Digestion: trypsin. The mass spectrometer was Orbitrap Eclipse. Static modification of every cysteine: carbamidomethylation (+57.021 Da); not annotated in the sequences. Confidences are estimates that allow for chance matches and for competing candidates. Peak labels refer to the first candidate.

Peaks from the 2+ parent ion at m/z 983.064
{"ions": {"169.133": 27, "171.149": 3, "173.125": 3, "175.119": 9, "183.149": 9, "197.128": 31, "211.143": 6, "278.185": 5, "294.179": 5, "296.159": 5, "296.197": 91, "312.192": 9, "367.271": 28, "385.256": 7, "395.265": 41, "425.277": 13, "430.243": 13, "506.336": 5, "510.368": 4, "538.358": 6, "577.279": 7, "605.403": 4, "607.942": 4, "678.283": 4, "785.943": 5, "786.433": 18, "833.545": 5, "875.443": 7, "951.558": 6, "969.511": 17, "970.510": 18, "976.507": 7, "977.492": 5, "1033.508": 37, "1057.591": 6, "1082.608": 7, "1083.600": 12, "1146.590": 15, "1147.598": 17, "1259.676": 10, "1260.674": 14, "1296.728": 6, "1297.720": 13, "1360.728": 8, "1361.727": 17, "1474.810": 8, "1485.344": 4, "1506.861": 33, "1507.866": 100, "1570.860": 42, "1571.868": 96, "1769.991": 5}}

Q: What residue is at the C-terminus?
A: Residue: arginine (R).

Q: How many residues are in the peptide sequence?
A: 19 residues.

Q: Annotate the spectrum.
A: 175.119 = y1, 430.243 = y4, 577.279 = y5, 875.443 = y8, 1033.508 = y10, 1146.590 = y11, 1259.676 = y12, 1360.728 = y13, 1570.860 = y15, 785.943 = y15^2, 197.128 = b2, 296.197 = b3, 395.265 = b4, 605.403 = b6, 969.511 = y10-CH4SO, 1296.728 = y13-CH4SO, 1506.861 = y15-CH4SO, 278.185 = b3-H2O, 169.133 = a2, 367.271 = a4, 183.149 = internal-PI-CO, 211.143 = internal-PI, 294.179 = internal-PIT-H2O, 312.192 = internal-PIT, 425.277 = internal-PITL, 506.336 = internal-PVVPI, 538.358 = internal-PITLI, 970.510 = y10-CH4SO M+1, 1147.598 = y11 M+1, 1260.674 = y12 M+1

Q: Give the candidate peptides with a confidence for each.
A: VPVVPITLIGTGQIM[+15.9949]PTGR, probability 99%

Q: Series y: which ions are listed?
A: y1, y4, y5, y8, y10, y11, y12, y13 and y15.

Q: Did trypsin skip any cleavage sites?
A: Zero missed sites.